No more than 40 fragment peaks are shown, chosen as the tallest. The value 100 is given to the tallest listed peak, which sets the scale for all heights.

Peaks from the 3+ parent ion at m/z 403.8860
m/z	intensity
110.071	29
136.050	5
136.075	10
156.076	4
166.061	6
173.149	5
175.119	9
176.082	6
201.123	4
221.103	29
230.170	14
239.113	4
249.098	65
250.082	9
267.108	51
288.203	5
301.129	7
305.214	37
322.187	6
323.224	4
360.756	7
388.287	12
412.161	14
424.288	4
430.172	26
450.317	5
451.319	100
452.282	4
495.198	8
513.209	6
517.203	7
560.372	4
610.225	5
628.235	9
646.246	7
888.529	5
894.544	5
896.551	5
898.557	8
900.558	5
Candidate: EHYTDLK[TMTpro] (0.95)
Chemical formula: C48[13C]7H85N11[15N]2O17
Calculated mass: 1208.6362 Da
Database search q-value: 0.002
Order taken from the database: E1-H2, T4-D5
Fragment assignments: 451.319 (y1+); 267.108 (b2+); 430.172 (b3+); 646.246 (b5+); 249.098 (b2-H2O+); 412.161 (b3-H2O+); 513.209 (b4-H2O+); 628.235 (b5-H2O+); 239.113 (a2+); 301.129 (HY internal); 517.203 (HYTD internal); 110.071 (immonium H); 136.075 (immonium Y); 305.214 (cleaved tag)

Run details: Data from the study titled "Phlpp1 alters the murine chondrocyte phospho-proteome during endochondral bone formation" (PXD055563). The sample is from Mus musculus. Proteins were subjected to digestion with trypsin. The data come from Orbitrap Fusion Lumos.